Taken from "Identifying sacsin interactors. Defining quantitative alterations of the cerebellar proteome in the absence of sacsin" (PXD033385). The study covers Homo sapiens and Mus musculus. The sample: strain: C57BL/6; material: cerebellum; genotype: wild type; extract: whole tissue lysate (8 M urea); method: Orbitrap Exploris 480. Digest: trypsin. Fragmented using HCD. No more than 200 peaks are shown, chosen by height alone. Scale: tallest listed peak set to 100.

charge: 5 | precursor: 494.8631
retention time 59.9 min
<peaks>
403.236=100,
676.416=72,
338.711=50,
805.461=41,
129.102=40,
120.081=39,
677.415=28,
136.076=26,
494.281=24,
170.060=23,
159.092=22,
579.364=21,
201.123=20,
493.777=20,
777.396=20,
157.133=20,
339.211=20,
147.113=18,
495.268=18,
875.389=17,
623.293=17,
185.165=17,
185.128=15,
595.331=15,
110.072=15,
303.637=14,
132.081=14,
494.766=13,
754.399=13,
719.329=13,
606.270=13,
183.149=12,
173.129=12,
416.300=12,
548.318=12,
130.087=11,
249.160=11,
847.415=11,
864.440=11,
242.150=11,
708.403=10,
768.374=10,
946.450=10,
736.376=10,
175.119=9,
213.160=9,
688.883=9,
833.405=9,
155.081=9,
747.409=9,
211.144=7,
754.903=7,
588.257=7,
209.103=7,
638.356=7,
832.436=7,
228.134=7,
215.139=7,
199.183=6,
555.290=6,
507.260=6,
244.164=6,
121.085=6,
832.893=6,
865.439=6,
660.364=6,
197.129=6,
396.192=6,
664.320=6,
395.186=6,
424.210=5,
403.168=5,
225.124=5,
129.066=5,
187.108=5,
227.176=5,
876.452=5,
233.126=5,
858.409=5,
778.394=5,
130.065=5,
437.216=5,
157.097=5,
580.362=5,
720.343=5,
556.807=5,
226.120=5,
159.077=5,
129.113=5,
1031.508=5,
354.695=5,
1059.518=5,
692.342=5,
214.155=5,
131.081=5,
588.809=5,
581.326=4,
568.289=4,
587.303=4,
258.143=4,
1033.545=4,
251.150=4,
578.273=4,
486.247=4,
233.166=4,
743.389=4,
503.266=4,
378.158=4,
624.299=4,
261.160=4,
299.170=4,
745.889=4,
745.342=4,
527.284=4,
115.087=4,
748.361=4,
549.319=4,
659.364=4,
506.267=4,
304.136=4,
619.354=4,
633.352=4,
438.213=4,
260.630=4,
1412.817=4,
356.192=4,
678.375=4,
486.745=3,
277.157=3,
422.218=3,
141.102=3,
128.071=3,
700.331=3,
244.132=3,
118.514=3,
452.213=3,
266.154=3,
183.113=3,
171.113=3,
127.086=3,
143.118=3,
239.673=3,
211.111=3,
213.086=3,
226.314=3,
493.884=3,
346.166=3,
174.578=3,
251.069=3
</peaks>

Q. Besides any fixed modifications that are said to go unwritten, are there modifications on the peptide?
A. No, nothing to report.

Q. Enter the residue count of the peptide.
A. 21 amino acid residues.

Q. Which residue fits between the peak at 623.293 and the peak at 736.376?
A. Delta = 113.083; match: leucine or isoleucine (L/I) (residue mass 113.084).

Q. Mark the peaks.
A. 147.113 [y1 +K]; 416.300 [y3 +LR]; 579.364 [y4 +Y]; 676.416 [y5 +P]; 338.711 [y5²⁺]; 581.326 [y9²⁺]; 638.356 [y10²⁺ +N]; 688.883 [y11²⁺ +T]; 754.399 [y12²⁺ +M]; 503.266 [y12³⁺]; 832.436 [y14²⁺ +GV]; 555.290 [y14³⁺]; 395.186 [b3 +WAH]; 623.293 [b5 +LD]; 736.376 [b6 +I]; 864.440 [b8 +AG]; 129.102 [y1-H2O]; 130.087 [y1-NH3]; 745.889 [y12-NH3²⁺]; 768.374 [b14-NH3²⁺]; 832.893 [b15-NH3²⁺]; 228.134 [internal AGV]; 242.150 [internal IAG]; 437.216 [internal AHLD]; 110.072 [Imm-H]; 129.113 [Imm-R]; 136.076 [Imm-Y]; 159.092 [Imm-W]; 339.211 [y5²⁺+i]; 580.362 [y4+i]; 624.299 [b5+i]; 677.415 [y5+i]; 754.903 [y12²⁺+i]; 865.439 [b8+i]

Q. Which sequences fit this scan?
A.
- WAHLDIAGVMTNKDEIPYLRK (firm, 99%)

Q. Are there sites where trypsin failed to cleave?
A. The enzyme failed to cut after K13 and R20, giving a count of 2.

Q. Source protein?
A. Cytosol aminopeptidase (Lap3, Q9CPY7, Mus musculus), residues 477 to 497.

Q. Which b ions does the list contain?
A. b3, b5, b6 and b8.